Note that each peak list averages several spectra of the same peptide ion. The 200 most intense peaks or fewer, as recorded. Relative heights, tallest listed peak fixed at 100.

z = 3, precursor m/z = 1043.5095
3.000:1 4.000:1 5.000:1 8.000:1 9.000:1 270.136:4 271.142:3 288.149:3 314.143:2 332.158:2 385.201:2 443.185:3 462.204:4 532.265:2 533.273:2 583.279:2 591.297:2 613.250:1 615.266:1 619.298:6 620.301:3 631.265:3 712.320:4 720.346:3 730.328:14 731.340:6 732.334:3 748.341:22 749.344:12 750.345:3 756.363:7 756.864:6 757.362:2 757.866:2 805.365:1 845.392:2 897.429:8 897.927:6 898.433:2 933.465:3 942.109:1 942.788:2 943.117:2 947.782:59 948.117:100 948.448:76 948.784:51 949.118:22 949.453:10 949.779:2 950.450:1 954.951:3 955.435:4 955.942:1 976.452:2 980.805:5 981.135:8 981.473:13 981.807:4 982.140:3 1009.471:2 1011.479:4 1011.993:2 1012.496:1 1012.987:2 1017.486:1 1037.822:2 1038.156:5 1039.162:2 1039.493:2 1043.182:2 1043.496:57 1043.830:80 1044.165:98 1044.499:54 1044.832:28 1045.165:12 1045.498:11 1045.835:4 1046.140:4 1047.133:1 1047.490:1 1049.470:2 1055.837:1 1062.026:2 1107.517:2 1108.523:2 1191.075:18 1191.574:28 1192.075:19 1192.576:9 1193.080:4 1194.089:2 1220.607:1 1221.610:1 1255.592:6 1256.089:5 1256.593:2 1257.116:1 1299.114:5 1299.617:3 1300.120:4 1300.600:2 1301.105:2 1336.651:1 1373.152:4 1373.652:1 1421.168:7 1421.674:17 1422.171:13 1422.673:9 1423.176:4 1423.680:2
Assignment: STVPFSEPYVIDPANPPPEKDYEVYFK
Probability: 90%
Mods: none
Calculated monoisotopic mass: 3127.5066 Da
Residues the ladder does not order: S1-T2, Y9-V10, P13-N15, P16-K27
Interpreted peaks:
m/z 270.14: b3-H2O
m/z 288.15: b3
m/z 314.14: int. PFS-H2O
m/z 332.16: int. PFS
m/z 385.20: b4
m/z 532.27: b5
m/z 591.30: a6
m/z 619.30: b6
m/z 620.30: b6 13C
m/z 720.35: a7
m/z 730.33: b7-H2O
m/z 731.34: b7-H2O 13C
m/z 732.33: b7-H2O 13C2
m/z 748.34: b7
m/z 749.34: b7 13C
m/z 750.35: b7 13C2
m/z 756.36: y12²⁺
m/z 756.86: y12²⁺ 13C
m/z 757.36: y12²⁺ 13C2
m/z 757.87: y12²⁺ 13C3
m/z 845.39: b8
m/z 897.43: y15²⁺
m/z 897.93: y15²⁺ 13C
m/z 898.43: y15²⁺ 13C2
m/z 947.78: y24³⁺
m/z 948.12: y24³⁺ 13C
m/z 948.45: y24³⁺ 13C2
m/z 948.78: y24³⁺ 13C3
m/z 954.95: y16²⁺
m/z 980.81: y25³⁺
m/z 981.14: y25³⁺ 13C
m/z 981.47: y25³⁺ 13C2
m/z 981.81: y25³⁺ 13C3
m/z 1011.48: y17²⁺
m/z 1011.99: y17²⁺ 13C
m/z 1012.50: y17²⁺ 13C2
m/z 1012.99: y17²⁺ 13C3
m/z 1037.82: p-NH3³⁺
m/z 1038.16: p-NH3³⁺ 13C
m/z 1043.50: p³⁺
m/z 1043.83: p³⁺ 13C
m/z 1044.17: p³⁺ 13C2
m/z 1044.50: p³⁺ 13C3
m/z 1107.52: b10
m/z 1108.52: b10 13C
m/z 1191.08: y20²⁺
m/z 1191.57: y20²⁺ 13C
m/z 1192.08: y20²⁺ 13C2
m/z 1192.58: y20²⁺ 13C3
m/z 1220.61: b11
m/z 1221.61: b11 13C
m/z 1255.59: y21²⁺
m/z 1256.09: y21²⁺ 13C
m/z 1256.59: y21²⁺ 13C2
m/z 1299.11: y22²⁺
m/z 1299.62: y22²⁺ 13C
m/z 1300.12: y22²⁺ 13C2
m/z 1300.60: y10-NH3
m/z 1421.17: y24²⁺
m/z 1421.67: y24²⁺ 13C
m/z 1422.17: y24²⁺ 13C2
m/z 1422.67: y24²⁺ 13C3

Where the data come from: The biological source of the sample is Zea mays. Ions fragmented via CID.